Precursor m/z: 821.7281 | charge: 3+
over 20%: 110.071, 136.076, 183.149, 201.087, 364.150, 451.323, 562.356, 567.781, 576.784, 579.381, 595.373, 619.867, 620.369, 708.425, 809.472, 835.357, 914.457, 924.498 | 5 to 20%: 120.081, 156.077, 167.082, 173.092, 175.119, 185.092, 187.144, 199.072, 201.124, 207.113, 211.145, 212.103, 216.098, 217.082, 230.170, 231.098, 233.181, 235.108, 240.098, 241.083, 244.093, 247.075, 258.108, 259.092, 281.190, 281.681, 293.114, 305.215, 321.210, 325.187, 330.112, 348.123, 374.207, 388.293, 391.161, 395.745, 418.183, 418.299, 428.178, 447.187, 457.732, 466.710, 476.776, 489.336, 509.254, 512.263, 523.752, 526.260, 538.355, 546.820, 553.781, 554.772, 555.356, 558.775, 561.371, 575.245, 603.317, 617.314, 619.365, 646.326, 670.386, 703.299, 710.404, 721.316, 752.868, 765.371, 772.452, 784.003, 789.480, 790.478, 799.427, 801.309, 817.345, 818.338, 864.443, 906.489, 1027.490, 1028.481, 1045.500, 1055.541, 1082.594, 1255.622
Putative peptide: QTTNFENPIYAEMDTEQK[TMTpro]
Conf.: 99%
Chemical formula: C100[13C]7H164N24[15N]2O38S; Intensity explained: 55%; Bond coverage: 10 of 17; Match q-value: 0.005; Organism: Mus musculus; Residues whose order the peaks leave open: Q1-E6, P8-I9, A11-E12
Peak annotations: y_1 (451.32); y_2 (579.38); y_3 (708.43); y_4 (809.47); y_5 (924.50); y_6 (1055.54); y_8 (1255.62); b_6 (721.32); b_7 (835.36); b_9 (1045.50); y_2-18 (561.37); y_2-17 (562.36); y_2-17^2 (281.68); y_5-18 (906.49); b_2-18 (212.10); b_4-17 (428.18); b_5-17 (575.25); b_7-18 (817.35); b_7-17 (818.34); b_9-18 (1027.49); b_9-17 (1028.48); int. AE-28 (173.09); int. PI-28 (183.15); int. DT-18 (199.07); int. AE (201.09); int. YA-28 (207.11); int. PI (211.15); int. TN (216.10); int. DT (217.08); int. TE (231.10); int. YA (235.11); int. EQ-18 (240.10); int. EN (244.09); int. MD (247.08); int. EQ (258.11); int. NPI (325.19); int. MDT-18 (330.11); int. MDT (348.12); int. YAE (364.15); int. PIY (374.21); int. NFE (391.16); immonium F (120.08); immonium Y (136.08); whole tag (305.22)

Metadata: The analysed material came from Mus musculus. The sample: extract: streptavidin-enriched biotinylated proteins; fraction: fraction 2. Proteolysis: trypsin. For these spectra the fragmentation method was HCD.